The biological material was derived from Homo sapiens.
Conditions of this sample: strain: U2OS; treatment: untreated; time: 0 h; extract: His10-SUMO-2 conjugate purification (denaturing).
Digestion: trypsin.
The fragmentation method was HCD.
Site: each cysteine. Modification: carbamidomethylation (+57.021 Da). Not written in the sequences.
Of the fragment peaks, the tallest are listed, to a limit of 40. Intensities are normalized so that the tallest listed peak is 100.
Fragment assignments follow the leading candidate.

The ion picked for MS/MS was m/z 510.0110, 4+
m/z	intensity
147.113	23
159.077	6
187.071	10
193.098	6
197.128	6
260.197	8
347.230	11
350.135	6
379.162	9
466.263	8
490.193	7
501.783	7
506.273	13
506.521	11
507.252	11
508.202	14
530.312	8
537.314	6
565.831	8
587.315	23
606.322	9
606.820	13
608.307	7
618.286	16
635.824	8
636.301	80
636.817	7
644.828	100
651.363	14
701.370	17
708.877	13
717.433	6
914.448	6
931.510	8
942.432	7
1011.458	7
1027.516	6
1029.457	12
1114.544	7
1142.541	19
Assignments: {"147.11": "y1", "260.20": "y2", "347.23": "y3", "931.51": "y8", "466.26": "y8^2", "501.78": "y9^2", "587.32": "y11^2", "644.83": "y12^2", "701.37": "y13^2", "507.25": "b5", "636.30": "b6", "635.82": "y12-H2O^2", "618.29": "b6-H2O", "608.31": "a6", "159.08": "int. TG", "187.07": "int. GE", "350.14": "int. YGE", "379.16": "int. TGYG"}
Peptide matches:
* KTGYGELN[+0.9840]GNAGEREISLK [98%]
Modified residues: deamidation on N8; Precursor error: -1.3 ppm; Intensity explained: 63%; Bonds covered: 9 of 18; Protein: FMR1-interacting protein NUFIP2 (NUFIP2, Q7Z417); Position in protein: 91-109; Measured neutral mass: 2036.015 Da; Residues the ladder does not order: K1-G5, G9-N10, G12-I16